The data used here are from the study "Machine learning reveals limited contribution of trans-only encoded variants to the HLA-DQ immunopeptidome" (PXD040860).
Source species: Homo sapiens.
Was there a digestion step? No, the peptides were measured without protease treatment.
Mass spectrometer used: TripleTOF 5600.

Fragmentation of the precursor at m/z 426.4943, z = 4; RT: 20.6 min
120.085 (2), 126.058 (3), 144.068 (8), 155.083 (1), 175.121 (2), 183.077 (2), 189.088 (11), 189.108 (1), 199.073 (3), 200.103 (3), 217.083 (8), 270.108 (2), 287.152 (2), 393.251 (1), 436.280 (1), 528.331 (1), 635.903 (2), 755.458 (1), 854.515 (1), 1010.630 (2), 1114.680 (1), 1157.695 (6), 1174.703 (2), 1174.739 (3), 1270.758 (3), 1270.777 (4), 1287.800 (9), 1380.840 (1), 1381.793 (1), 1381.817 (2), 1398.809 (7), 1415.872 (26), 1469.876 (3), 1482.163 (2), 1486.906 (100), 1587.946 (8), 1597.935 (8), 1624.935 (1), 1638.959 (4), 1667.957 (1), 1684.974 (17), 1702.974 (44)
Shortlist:
- DTAQIFRVNLRTLR | almost certain, 99%
Mods: none; Chemical formula: C74H127N25O21; Calculated monoisotopic mass: 1701.9638 Da; Precursor error: -9.2 ppm; Share of listed intensity explained: 79%; Protein match: HLA class I histocompatibility antigen, alpha chain E (HLA-E, P13747); Protein's organism: Homo sapiens; Neutral mass: 1701.948 Da; Order not fixed by the main ion series: F6-R7, V8-L13
Identified fragments:
- y1, 175.121
- y7^2, 436.280
- y9, 1174.703
- y10, 1287.800
- y11, 1415.872
- y12, 1486.906
- y13, 1587.946
- b2, 217.083
- y4-17, 528.331
- y6-17, 755.458
- y7-17, 854.515
- y8-17, 1010.630
- y9-17, 1157.695
- y10-17, 1270.777
- y10-17^2, 635.903
- y11-17, 1398.809
- y12-17, 1469.876
- b2-18, 199.073
- b3-18, 270.108
- a2, 189.088
- parent, 1702.974
- internal-AQ, 200.103